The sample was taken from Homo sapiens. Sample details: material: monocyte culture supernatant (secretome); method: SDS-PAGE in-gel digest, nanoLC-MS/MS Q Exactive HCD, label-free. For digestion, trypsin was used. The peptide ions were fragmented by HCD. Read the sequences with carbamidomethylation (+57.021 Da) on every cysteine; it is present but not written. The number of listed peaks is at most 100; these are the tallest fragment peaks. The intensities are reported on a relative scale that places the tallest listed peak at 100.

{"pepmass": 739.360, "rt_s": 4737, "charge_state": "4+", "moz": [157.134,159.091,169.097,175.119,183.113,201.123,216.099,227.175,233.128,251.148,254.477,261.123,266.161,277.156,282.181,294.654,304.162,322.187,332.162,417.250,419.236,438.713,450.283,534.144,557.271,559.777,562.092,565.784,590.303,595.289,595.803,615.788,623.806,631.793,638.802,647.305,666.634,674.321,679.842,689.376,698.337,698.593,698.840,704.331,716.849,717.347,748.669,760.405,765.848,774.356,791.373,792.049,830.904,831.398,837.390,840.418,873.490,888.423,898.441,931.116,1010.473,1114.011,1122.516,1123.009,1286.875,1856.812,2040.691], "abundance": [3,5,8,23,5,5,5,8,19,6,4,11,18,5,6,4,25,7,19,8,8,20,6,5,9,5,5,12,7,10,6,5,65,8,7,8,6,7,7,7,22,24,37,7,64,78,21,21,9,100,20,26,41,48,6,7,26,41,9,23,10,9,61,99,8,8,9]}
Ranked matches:
  YPALHKPENQDIDWGALEGETREER isolated at M+1 (probable, 90%)
Modified residues: none
Molecular formula: C128H193N37O44
Calculated monoisotopic mass: 2952.4002 Da
Matched intensity: 66%
Backbone bonds with an ion: 14 of 24
Source protein: Plastin-2 (LCP1, P13796)
Taxon: Homo sapiens
Observed mass: 2953.411 Da (M+1 peak)
Order not fixed by the main ion series: Y1-P2, L4-H5, P7-Q10, L17-E18, G19-E23
Assigned peaks: 159.091 (W immonium); 169.097 (PA internal); 175.119 (y1); 233.128 (a2); 251.148 (LH internal); 261.123 (b2); 266.161 (HK internal); 282.181 (PAL internal); 304.162 (y2); 322.187 (ALH internal); 332.162 (b3); 438.713 (y7(2+)); 450.283 (ALHK internal); 559.777 (y9(2+)); 595.289 (y10(2+)); 623.806 (y11(2+)); 638.802 (b11-NH3(2+)); 647.305 (b11(2+)); 716.849 (y12(2+)); 717.347 (y12(2+) isotope); 748.669 (y19(3+)); 765.848 (y13-NH3(2+)); 774.356 (y13(2+)); 791.373 (y20(3+)); 830.904 (y14(2+)); 888.423 (y15(2+)); 898.441 (y23(3+)); 1114.011 (y19-NH3(2+)); 1122.516 (y19(2+)); 1123.009 (y19(2+) isotope)